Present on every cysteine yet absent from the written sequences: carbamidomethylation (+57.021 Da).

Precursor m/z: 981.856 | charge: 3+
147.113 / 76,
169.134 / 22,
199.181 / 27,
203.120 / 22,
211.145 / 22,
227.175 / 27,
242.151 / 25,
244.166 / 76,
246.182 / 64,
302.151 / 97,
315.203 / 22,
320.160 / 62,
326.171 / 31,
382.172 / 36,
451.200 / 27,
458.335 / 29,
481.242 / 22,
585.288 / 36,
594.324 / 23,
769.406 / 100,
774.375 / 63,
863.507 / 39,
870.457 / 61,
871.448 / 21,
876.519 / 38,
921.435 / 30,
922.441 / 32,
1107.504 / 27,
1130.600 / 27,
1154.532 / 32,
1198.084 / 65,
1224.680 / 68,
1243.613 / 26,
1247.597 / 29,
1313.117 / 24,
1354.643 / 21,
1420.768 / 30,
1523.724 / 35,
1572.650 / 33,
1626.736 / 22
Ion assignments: 147.113: y1 +K, 246.182: y2 +V, 458.335: y4 +LV, 876.519: y8, 382.172: b4, 594.324: b6 +LV, 863.507: b8 +IR, 1224.680: b11 +PYT, 1243.613: b23 2+
Matches:
1. ID(-h2o)GNLVIRPYTPVSSDDDKGFVDLVVK	long shot
Observed mass: 2942.546 Da

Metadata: Taxon: Rattus norvegicus. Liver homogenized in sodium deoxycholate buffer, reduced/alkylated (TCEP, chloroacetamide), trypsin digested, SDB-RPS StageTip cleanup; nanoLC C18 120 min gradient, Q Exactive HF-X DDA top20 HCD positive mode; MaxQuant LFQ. Recorded for this sample: strain: Sprague-Dawley; material: liver; treatment: none (standard diet alone); dose: 0 mg/kg body weight; medium: standard diet; time: 12 weeks. Digested with trypsin. The data were collected using HCD fragmentation.